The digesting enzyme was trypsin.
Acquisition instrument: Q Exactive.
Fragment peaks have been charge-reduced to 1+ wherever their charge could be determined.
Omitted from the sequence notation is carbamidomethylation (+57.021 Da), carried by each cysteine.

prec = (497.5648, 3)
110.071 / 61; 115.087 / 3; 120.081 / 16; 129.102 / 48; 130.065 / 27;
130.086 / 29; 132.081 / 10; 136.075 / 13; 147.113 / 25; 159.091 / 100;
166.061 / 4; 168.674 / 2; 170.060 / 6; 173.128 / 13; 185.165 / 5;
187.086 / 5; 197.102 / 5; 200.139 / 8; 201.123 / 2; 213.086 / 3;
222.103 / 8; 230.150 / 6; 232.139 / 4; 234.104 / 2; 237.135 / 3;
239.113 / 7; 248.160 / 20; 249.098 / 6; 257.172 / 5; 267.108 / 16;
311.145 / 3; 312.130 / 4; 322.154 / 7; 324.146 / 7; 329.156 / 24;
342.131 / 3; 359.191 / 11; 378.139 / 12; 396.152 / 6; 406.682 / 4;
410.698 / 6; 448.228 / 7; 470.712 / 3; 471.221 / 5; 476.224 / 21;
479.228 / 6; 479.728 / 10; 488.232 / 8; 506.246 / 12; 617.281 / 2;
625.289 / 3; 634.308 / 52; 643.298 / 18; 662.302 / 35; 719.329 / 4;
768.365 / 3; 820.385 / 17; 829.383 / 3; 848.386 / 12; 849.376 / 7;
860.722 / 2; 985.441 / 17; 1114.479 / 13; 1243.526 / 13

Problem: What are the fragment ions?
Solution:
immonium H: 110.071
immonium F: 120.081
y1-H2O+: 129.102
y1-NH3+: 130.086
y1+: 147.113
immonium W: 159.091
b2-NH3+: 197.102
y2-H2O+: 230.150
int(HE-CO): 239.113
y2+: 248.160
int(HE-H2O): 249.098
int(HE): 267.108
b3-H2O+: 311.145
b3-NH3+: 312.130
y5++: 322.154
int(WH): 324.146
b3+: 329.156
y3-H2O+: 359.191
int(HEE-H2O): 378.139
int(HEE): 396.152
y6-NH3++: 406.682
a4+: 448.228
b4+: 476.224
y4-H2O+: 488.232
y4+: 506.246
y5-H2O+: 625.289
a5+: 634.308
y5+: 643.298
b5+: 662.302
a6+: 820.385
y6+: 829.383
b6+: 848.386
b7+: 985.441
b8+: 1114.479
b9+: 1243.526

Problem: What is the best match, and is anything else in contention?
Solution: GRDFWWHEETK
Confidence: 99%

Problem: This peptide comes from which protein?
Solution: Acetyl-coenzyme A synthetase (DASC09_024030, A0AAV5QJX0, Saccharomycopsis crataegensis), residues 246 to 256.